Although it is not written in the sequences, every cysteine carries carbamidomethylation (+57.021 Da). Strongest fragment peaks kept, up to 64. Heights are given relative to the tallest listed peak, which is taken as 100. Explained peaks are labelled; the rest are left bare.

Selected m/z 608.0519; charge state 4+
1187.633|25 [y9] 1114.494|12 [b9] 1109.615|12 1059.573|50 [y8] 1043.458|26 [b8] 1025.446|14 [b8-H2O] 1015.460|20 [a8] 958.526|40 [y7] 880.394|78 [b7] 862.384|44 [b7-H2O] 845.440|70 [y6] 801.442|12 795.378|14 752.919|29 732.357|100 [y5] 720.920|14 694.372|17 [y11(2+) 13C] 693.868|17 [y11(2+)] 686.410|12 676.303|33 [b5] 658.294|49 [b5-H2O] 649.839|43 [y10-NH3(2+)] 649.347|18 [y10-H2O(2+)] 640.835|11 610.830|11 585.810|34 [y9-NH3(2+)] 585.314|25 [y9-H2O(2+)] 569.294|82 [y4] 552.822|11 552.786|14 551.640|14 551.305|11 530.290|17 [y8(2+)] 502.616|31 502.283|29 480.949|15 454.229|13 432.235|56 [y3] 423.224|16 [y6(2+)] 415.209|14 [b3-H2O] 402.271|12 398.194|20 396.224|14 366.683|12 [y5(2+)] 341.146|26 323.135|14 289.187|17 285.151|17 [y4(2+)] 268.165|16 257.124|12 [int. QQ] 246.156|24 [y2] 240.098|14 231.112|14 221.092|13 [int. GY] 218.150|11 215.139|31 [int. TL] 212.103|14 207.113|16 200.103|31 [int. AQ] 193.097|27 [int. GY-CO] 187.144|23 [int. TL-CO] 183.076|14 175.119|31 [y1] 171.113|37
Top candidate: EFRENFGYAQQTLLYHWAR (confidence 99%)
Modified residues: none
Calculated monoisotopic mass: 2428.1713 Da
Intensity explained: 69%
Bonds covered: 13 of 18
Protein's organism: Methanothermobacter thermautotrophicus

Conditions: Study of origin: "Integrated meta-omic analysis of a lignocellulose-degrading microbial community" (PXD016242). Digestion of the proteins employed trypsin. Spectra from Q Exactive, fragmentation method HCD.